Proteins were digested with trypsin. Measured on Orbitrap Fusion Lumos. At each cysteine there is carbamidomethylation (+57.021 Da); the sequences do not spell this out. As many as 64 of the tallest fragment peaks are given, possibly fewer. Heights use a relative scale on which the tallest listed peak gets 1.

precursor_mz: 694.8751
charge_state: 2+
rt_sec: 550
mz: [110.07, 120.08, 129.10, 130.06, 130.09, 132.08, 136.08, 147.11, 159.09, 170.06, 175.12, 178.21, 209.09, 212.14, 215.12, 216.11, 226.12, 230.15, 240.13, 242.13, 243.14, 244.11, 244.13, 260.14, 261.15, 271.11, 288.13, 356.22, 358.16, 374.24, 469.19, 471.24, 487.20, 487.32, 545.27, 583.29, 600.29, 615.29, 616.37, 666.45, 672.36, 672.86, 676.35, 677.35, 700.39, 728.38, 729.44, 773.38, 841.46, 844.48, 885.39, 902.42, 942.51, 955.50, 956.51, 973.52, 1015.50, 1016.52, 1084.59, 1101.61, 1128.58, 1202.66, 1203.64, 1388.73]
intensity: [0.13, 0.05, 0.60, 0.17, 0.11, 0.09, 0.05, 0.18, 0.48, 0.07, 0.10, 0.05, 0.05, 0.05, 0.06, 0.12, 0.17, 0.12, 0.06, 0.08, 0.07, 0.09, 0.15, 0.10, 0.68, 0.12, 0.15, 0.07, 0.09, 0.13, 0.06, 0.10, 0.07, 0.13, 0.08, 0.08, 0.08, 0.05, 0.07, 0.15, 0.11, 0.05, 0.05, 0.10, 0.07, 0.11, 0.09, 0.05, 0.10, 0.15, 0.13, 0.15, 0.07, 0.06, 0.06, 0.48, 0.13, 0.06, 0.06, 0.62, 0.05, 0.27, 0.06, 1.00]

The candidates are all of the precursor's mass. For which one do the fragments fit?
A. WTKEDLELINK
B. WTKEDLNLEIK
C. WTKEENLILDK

Result: A, WTKEDLELINK.

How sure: 99%
Fragment annotation: 147.11 -> y1 | 261.15 -> y2 | 374.24 -> y3 | 487.32 -> y4 | 616.37 -> y5 | 729.44 -> y6 | 844.48 -> y7 | 973.52 -> y8 | 1101.61 -> y9 | 1202.66 -> y10 | 288.13 -> b2 | 545.27 -> b4 | 773.38 -> b6 | 902.42 -> b7 | 1015.50 -> b8 | 1128.58 -> b9 | 129.10 -> y1-H2O | 130.09 -> y1-NH3 | 244.13 -> y2-NH3 | 955.50 -> y8-H2O | 1084.59 -> y9-NH3 | 885.39 -> b7-NH3 | 260.14 -> a2 | 356.22 -> int(LEL) | 358.16 -> int(EDL) | 471.24 -> int(DLEL) | 487.20 -> int(EDLE) | 159.09 -> immonium W | 956.51 -> y8-H2O isotope